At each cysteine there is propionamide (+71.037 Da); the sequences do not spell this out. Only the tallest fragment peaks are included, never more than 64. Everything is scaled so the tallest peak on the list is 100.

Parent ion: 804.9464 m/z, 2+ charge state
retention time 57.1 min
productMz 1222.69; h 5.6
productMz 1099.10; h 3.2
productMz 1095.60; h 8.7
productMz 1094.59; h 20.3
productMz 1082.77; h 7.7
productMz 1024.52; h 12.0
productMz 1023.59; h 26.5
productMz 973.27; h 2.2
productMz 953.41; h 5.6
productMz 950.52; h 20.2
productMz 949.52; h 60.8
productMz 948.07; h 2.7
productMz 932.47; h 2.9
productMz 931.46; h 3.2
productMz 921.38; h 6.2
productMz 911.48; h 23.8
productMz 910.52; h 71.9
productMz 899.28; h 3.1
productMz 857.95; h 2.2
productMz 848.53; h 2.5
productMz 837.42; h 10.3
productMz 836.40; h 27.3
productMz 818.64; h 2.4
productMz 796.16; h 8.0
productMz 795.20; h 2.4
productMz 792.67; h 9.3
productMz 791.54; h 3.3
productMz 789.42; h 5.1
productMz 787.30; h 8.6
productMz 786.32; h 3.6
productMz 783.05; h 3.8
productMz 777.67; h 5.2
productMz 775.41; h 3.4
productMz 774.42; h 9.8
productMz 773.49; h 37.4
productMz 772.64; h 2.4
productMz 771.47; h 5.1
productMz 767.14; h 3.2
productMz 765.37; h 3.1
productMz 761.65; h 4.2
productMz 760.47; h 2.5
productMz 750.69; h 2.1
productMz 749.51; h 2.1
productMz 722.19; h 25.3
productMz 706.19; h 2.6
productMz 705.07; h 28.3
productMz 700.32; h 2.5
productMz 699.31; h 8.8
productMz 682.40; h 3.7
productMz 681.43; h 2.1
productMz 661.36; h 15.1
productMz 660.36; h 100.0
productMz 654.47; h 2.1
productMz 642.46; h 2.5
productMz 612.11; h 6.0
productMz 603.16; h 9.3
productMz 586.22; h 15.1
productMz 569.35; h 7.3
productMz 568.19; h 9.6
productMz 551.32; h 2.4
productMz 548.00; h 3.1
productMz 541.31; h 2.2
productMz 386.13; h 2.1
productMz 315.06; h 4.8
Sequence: SLWQAIHIPTTVSR
Probability correct: 0.99
Other contenders: none
Mods: none | Calculated monoisotopic mass: 1607.8784 Da | Error: -0.1 ppm | Matched intensity: 74% | Bond coverage: 7 of 13 | Residues whose order the peaks leave open: S1-L2, P9-R14
Peak annotations: y10(2+) = 548.00, b5-H2O = 568.19, b5 = 586.22, y6 = 660.36, y6+i = 661.36, b6-H2O = 681.43, b6-NH3 = 682.40, b6 = 699.31, b6+i = 700.32, y12(2+) = 705.07, y7 = 773.49, y7+i = 774.42, b7 = 836.40, b7+i = 837.42, y8 = 910.52, y8+i = 911.48, b8-H2O = 931.46, b8 = 949.52, b8+i = 950.52, y9 = 1023.59, y9+i = 1024.52, y10 = 1094.59, y10+i = 1095.60, y11 = 1222.69

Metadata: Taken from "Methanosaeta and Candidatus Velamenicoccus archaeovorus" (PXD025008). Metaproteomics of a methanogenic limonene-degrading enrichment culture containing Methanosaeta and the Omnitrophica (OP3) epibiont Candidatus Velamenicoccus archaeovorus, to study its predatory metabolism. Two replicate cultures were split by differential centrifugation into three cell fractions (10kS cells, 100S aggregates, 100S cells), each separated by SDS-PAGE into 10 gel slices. Protease: trypsin. Instrument = LTQ Orbitrap Velos; fragmentation = CID. MS2 resolution: low (0.5 m/z tolerance).